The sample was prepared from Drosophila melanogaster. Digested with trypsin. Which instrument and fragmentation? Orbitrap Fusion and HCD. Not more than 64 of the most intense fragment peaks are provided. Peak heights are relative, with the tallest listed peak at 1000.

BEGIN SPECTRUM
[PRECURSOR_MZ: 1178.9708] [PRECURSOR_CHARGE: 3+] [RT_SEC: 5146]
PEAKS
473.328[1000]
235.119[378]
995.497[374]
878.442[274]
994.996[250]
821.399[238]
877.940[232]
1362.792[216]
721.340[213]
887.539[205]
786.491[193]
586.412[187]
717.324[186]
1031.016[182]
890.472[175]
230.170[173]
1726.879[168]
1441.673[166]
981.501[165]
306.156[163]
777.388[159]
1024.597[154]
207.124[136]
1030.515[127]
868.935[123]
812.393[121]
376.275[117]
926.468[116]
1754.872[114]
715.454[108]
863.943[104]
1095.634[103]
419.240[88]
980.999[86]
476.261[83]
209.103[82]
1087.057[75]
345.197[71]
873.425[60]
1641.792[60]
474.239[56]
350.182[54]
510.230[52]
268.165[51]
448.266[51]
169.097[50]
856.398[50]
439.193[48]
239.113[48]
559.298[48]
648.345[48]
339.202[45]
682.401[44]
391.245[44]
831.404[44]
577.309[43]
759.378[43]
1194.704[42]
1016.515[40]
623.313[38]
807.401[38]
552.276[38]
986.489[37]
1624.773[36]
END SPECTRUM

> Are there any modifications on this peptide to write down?
Yes, the peptide carries a TMT 6/10/11-plex tag on the N-terminus and a TMT 6/10/11-plex tag on K29.

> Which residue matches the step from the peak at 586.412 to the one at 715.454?
The peaks are 129.042 apart, matching glutamate (E) with residue mass 129.043.

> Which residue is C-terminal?
Lysine [K].

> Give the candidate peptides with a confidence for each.
[TMT6plex]-DEAGDRPQVEDLSLPHALPAVAHTAELPK[TMT6plex]
Assignment confidence: confident, 99%

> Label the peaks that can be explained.
y1 (376.275); y2 (473.328); y3 (586.412); y4 (715.454); y5 (786.491); y6 (887.539); y7 (1024.597); y8 (1095.634); y9 (1194.704); y11 (1362.792); b1 (345.197); b2 (474.239); b5 (717.324); b6 (873.425); b11 (1441.673); b11^2 (721.340); b13 (1641.792); b13^2 (821.399); b14 (1754.872); b14^2 (877.940); b15^2 (926.468); b16^2 (994.996); b17^2 (1030.515); b18^2 (1087.057); b6-17 (856.398); b13-17 (1624.773); b13-18^2 (812.393); b14-18^2 (868.935); b16-17^2 (986.489); a14 (1726.879); int PA (169.097); int PH-28 (207.124); int HA (209.103); int PH (235.119); int HT (239.113); int PAV (268.165); int PHA (306.156); int PAVA (339.202); int LPHA (419.240); int HTAE (439.193); int PAVAH (476.261); int PAVAHT (577.309); intact tag (230.170); b14^2 13C (878.442); b16^2 13C (995.497); b17^2 13C (1031.016)

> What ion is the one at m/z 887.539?
It is y6 at m/z 887.539: the last 6 residues (TAELPK), charge 1+.

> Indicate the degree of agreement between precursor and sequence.
theoretical_mz=1178.9701; error=+0.6 ppm.